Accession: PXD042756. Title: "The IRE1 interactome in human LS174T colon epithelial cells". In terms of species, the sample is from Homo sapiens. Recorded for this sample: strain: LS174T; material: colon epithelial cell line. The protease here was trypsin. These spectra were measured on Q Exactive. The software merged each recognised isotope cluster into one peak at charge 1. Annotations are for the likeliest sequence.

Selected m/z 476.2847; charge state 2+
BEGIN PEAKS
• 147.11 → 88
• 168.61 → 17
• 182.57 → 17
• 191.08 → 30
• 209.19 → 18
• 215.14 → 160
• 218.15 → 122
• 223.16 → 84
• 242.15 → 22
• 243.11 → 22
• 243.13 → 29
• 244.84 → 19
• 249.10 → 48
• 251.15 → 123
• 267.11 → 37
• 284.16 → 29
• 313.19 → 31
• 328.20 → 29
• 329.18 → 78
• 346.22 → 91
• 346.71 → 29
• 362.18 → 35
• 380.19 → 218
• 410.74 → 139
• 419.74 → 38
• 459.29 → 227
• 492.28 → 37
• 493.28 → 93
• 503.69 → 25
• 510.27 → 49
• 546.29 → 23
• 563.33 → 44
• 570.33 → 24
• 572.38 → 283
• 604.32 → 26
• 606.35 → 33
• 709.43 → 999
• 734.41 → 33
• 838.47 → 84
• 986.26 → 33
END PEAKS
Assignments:
147.11: y1
215.14: a2
218.15: y2
223.16: int. HL-CO
242.15: int. LQ
243.13: b2
249.10: int. EH-H2O
251.15: int. HL
267.11: int. EH
313.19: int. LQA
328.20: y3-H2O
329.18: y3-NH3
346.71: y6-NH3²⁺
362.18: b3-H2O
380.19: b3
410.74: y7-H2O²⁺
419.74: y7²⁺
459.29: y4
493.28: b4
572.38: y5
606.35: b5
709.43: y6
734.41: b6
838.47: y7
Peptide matches:
1. LEHLLQAK, probability 99%
Error: -0.1 ppm
Explained intensity: 86%
Bonds covered: 7 of 7
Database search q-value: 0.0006
Protein's organism: Homo sapiens